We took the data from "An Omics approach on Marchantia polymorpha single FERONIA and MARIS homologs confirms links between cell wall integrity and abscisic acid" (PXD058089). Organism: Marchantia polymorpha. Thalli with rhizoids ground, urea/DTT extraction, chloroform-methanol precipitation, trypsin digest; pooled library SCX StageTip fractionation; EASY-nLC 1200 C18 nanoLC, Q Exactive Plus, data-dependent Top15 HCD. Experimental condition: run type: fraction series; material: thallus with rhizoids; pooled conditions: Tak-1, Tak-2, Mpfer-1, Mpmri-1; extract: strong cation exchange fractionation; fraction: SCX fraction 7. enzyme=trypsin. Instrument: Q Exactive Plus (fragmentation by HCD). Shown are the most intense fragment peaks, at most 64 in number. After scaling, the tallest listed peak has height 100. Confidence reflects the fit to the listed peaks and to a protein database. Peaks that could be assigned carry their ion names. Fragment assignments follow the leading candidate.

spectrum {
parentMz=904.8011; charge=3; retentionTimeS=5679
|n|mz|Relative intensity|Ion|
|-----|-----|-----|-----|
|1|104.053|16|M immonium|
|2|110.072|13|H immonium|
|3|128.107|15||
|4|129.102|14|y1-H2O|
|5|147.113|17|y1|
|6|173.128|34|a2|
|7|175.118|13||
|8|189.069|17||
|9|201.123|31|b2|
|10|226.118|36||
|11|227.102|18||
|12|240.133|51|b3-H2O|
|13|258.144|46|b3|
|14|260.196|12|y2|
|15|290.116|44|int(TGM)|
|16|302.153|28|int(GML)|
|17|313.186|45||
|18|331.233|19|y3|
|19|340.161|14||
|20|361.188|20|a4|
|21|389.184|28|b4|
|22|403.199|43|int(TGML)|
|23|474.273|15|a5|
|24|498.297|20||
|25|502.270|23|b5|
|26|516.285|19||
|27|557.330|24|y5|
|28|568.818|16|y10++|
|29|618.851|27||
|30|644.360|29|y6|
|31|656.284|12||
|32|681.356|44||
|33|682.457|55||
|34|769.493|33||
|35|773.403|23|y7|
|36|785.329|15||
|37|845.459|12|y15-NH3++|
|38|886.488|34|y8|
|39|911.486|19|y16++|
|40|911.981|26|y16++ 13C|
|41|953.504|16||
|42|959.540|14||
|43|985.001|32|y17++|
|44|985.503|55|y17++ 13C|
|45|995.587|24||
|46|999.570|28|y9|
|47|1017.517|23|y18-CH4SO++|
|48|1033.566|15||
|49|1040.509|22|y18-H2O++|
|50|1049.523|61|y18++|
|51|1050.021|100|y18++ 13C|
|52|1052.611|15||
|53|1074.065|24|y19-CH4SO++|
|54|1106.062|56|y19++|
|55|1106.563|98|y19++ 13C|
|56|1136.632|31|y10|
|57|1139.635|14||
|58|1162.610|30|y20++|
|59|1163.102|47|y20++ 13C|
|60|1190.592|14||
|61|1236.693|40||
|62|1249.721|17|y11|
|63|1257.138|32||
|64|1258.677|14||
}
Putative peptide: VTGMLLEM(ox)DQTEVLHLIESPEALK
How sure: near certain, 99%
Mods: oxidation on M8
Molecular formula: C118H198N28O40S2
Calculated monoisotopic mass: 2711.3762 Da
Error: +2.0 ppm
Share of listed intensity explained: 69%
Measured neutral mass: 2711.381 Da